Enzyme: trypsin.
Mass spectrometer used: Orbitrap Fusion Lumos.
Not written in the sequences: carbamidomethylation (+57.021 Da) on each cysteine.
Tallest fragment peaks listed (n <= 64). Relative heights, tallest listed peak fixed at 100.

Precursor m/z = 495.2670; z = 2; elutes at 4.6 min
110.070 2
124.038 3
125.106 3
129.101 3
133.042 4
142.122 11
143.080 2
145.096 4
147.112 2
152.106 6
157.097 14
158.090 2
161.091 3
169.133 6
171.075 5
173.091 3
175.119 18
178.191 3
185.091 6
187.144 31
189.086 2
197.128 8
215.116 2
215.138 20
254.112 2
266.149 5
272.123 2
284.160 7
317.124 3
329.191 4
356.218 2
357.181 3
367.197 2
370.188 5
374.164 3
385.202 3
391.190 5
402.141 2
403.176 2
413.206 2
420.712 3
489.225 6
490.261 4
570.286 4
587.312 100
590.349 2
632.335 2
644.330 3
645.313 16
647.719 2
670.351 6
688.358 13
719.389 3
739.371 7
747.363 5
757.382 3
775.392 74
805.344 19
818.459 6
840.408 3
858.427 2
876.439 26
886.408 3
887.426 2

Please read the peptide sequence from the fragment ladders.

Given a precursor m/z of 495.2670 and a charge of 2+, the neutral mass equals 988.519 Da.

Stepping through the y ions from the C-terminus, beginning from water plus a proton (19.018):
y1 175.119: +156.101 = R
y3 391.190: +216.071 = a gap that may be D + T, or E + S (this step gives no order)
y4 490.261: +99.071 = V
y5 587.312: +97.051 = P
y6 688.358: +101.046 = T
y7 775.392: +87.034 = S
y8 876.439: +101.047 = T
From the last y ion to the whole peptide (MH+): 113.09 = L/I

That gives LTSTPV<216.071>R; these steps do not settle the rest. L stands for leucine or isoleucine, which have the same mass.

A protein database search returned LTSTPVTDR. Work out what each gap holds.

216.071: TD, 216.075 by calculation
Its calculated mass is 988.519 Da, and the precursor gives 988.519.

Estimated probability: 0.99
Annotation:
175.119 → y1
391.190 → y3
490.261 → y4
587.312 → y5
688.358 → y6
775.392 → y7
876.439 → y8
215.138 → b2
158.090 → y1-NH3
374.164 → y3-NH3
570.286 → y5-NH3
670.351 → y6-H2O
757.382 → y7-H2O
858.427 → y8-H2O
197.128 → b2-H2O
284.160 → b3-H2O
187.144 → a2
161.091 → int TS-CO
171.075 → int TS-H2O
189.086 → int TS